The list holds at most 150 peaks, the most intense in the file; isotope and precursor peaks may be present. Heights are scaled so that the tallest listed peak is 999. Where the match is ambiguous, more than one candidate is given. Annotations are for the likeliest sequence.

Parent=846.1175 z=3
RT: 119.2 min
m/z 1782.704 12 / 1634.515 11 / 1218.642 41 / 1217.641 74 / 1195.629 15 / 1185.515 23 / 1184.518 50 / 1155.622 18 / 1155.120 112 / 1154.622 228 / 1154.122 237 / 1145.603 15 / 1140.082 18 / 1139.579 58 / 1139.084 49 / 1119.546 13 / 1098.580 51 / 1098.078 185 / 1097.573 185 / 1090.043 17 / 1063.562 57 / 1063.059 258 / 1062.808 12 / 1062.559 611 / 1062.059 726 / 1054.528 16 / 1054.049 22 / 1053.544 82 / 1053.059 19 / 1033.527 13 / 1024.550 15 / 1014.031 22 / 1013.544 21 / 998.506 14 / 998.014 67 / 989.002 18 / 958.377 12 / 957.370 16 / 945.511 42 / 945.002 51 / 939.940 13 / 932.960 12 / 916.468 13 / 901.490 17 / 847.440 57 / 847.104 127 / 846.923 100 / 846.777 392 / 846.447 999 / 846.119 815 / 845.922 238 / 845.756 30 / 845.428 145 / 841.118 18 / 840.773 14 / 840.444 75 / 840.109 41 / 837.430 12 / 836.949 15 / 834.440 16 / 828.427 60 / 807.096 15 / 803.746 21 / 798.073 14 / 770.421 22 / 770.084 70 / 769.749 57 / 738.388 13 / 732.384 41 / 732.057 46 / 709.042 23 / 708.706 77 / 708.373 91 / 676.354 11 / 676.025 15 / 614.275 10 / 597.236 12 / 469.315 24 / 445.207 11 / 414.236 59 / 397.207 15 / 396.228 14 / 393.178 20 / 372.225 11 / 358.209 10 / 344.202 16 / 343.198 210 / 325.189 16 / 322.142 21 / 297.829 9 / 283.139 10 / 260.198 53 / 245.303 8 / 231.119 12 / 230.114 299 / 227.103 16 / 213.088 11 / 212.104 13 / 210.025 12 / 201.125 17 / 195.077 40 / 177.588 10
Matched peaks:
  846.447 p^3 13C
  846.119 p^3
  1062.059 y18^2
  1062.559 y18^2 13C
  846.777 p^3 13C2
  230.114 b2
  1063.059 y18^2 13C2
  1154.122 y20^2
  1154.622 y20^2 13C
  343.198 b3
  1097.573 y19^2
  1098.078 y19^2 13C
  847.104 p^3 13C3
  1155.120 y20^2 13C2
  1053.544 y18-17^2
  840.444 p-17^3
  770.084 y20^3 13C
  414.236 b4
  1139.579 b20^2 13C
  1063.562 y18^2 13C3
  769.749 y20^3
  260.198 y2
  1098.580 y19^2 13C2
  945.002 y16^2
  1139.084 b20^2
  732.057 y19^3
  945.511 y16^2 13C
  840.109 p-18^3
  1054.049 y18-17^2 13C
  770.421 y20^3 13C2
  1013.544 y17^2
  1053.059 y18-18^2
  1140.082 b20^2 13C2
  1155.622 y20^2 13C3
  901.490 y15^2
  201.125 int. SL
  325.189 b3-18
  344.202 b3 13C
  1195.629 b21^2
  397.207 b4-17
  1145.603 y20-17^2
  840.773 p-17^3 13C
  396.228 b4-18
  212.104 b2-18
  231.119 b2 13C
  213.088 b2-17
Leading candidate: TQLAPHSEQMRESLAQRLAELK, probability 90%
PTMs: none; Molecular formula: C107H182N34O35S; Theoretical neutral mass: 2535.3228 Da; Bond coverage: 8 of 21; Protein's organism: Mus musculus; Measured neutral mass: 2535.331 Da; Order taken from the database: T1-Q2, E8-E20

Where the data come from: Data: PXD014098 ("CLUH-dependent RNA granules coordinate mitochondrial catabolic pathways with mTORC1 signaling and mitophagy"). Material from Mus musculus was analysed. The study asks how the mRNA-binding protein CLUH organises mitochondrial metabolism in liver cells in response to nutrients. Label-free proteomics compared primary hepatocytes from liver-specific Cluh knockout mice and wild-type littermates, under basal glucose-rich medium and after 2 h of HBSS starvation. Conditions of this sample: material: primary hepatocytes; genotype: liver-specific Cluh knockout. The protease here was trypsin. Acquisition: HCD on Q Exactive.